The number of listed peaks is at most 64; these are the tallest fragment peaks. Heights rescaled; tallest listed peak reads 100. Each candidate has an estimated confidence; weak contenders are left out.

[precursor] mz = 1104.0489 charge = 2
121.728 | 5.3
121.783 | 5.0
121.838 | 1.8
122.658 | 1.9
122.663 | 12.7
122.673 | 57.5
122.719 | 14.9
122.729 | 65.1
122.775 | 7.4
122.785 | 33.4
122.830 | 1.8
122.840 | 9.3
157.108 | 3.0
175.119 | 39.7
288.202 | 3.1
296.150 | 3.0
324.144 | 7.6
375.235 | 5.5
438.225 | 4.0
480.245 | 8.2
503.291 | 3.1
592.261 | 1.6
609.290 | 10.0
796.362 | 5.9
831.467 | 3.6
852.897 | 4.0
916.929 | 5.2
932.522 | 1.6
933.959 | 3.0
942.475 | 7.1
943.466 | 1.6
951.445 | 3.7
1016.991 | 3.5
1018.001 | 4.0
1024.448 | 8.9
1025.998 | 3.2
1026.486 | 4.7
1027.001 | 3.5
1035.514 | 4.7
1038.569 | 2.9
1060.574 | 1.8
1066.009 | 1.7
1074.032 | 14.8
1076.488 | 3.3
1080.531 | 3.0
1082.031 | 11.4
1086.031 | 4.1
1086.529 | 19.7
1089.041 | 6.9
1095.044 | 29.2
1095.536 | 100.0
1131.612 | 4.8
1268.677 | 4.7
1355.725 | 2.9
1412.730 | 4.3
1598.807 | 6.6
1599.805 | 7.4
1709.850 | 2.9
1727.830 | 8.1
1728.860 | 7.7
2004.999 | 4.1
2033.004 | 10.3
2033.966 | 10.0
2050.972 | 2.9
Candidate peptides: {"HWREWGSHAQTSQIQSIR": "99%"}
Formula: C96H143N33O28; Explained intensity: 49%; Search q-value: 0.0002; From protein: Beta-crystallin A3 (CRYBA1, P11843); Neutral mass: 2206.083 Da; Order taken from the database: S12-Q13
Identified fragments:
121.728 | 5.3 ?
121.783 | 5.0 ?
121.838 | 1.8 ?
122.658 | 1.9 ?
122.663 | 12.7 ?
122.673 | 57.5 ?
122.719 | 14.9 ?
122.729 | 65.1 ?
122.775 | 7.4 ?
122.785 | 33.4 ?
122.830 | 1.8 ?
122.840 | 9.3 ?
157.108 | 3.0 y1-H2O
175.119 | 39.7 y1
288.202 | 3.1 y2
296.150 | 3.0 a2
324.144 | 7.6 b2
375.235 | 5.5 y3
438.225 | 4.0 ?
480.245 | 8.2 b3
503.291 | 3.1 y4
592.261 | 1.6 b4-NH3
609.290 | 10.0 b4
796.362 | 5.9 b13 2+
831.467 | 3.6 y7
852.897 | 4.0 b14 2+
916.929 | 5.2 b15 2+
932.522 | 1.6 y8
933.959 | 3.0 y16-NH3 2+
942.475 | 7.1 y16 2+
943.466 | 1.6 ?
951.445 | 3.7 b16-H2O 2+
1016.991 | 3.5 b17 2+
1018.001 | 4.0 ?
1024.448 | 8.9 ?
1025.998 | 3.2 ?
1026.486 | 4.7 ?
1027.001 | 3.5 y17-NH3 2+
1035.514 | 4.7 y17 2+
1038.569 | 2.9 ?
1060.574 | 1.8 y9
1066.009 | 1.7 ?
1074.032 | 14.8 ?
1076.488 | 3.3 b8
1080.531 | 3.0 ?
1082.031 | 11.4 ?
1086.031 | 4.1 ?
1086.529 | 19.7 ?
1089.041 | 6.9 ?
1095.044 | 29.2 precursor-H2O 2+
1095.536 | 100.0 precursor-NH3 2+
1131.612 | 4.8 y10
1268.677 | 4.7 y11
1355.725 | 2.9 y12
1412.730 | 4.3 y13
1598.807 | 6.6 y14
1599.805 | 7.4 y14 M+1
1709.850 | 2.9 y15-H2O
1727.830 | 8.1 y15
1728.860 | 7.7 ?
2004.999 | 4.1 ?
2033.004 | 10.3 b17
2033.966 | 10.0 ?
2050.972 | 2.9 ?

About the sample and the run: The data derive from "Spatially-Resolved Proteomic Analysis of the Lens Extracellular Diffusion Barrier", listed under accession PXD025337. The sample originates from Bos taurus. Sample conditions: material: lens cortex (laser capture microdissected). Protease for the digest: trypsin. Data were collected with HCD fragmentation on Q Exactive Plus.